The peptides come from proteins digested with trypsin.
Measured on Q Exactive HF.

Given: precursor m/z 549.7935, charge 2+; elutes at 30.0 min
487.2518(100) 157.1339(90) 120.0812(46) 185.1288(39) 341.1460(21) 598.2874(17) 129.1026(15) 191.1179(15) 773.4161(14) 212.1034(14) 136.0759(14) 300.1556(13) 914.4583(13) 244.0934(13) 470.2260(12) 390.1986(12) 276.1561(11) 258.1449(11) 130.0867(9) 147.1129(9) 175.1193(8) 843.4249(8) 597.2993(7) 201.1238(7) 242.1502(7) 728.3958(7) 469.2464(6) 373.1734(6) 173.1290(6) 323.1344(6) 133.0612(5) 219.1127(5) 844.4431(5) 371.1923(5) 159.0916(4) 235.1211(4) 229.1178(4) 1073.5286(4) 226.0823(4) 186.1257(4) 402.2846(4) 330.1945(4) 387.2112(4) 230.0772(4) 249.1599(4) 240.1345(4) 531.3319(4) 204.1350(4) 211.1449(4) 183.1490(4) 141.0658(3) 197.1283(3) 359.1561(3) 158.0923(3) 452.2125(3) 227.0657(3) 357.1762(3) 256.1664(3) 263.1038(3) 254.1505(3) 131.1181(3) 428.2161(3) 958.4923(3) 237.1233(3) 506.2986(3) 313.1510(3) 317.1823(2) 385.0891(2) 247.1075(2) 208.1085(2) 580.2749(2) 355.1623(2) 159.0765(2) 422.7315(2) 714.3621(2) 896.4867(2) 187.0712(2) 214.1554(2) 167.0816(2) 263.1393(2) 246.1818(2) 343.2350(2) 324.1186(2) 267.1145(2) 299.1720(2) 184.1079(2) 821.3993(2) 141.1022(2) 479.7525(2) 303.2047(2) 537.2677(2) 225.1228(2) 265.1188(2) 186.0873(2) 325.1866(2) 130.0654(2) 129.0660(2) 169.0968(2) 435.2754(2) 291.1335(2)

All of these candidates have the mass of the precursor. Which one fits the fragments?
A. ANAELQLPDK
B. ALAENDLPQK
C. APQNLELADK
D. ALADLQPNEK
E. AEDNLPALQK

D fits best. Looking at matched b and y ions, we get 2 for A, 5 for B, 2 for C, 10 for D and 1 for E.

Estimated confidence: 0.99
Explained peaks: 129.1026: y1-H2O, 130.0867: y1-NH3, 147.1129: y1, 157.1339: a2, 159.0765: int. AD-CO, 184.1079: int. PN-CO, 185.1288: b2, 187.0712: int. AD, 201.1238: int. DL-CO, 212.1034: int. PN, 214.1554: int. LQ-CO, 226.0823: int. NE-H2O, 229.1178: int. DL, 242.1502: int. LQ, 244.0934: int. NE, 256.1664: b3, 258.1449: y2-H2O, 276.1561: y2, 300.1556: int. LAD, 323.1344: int. PNE-H2O, 341.1460: int. PNE, 357.1762: int. DLQ, 371.1923: b4, 373.1734: y3-NH3, 390.1986: y3, 428.2161: int. ADLQ, 469.2464: y4-H2O, 470.2260: y4-NH3, 487.2518: y4, 597.2993: y5-H2O, 598.2874: y5-NH3, 728.3958: y6, 843.4249: y7, 914.4583: y8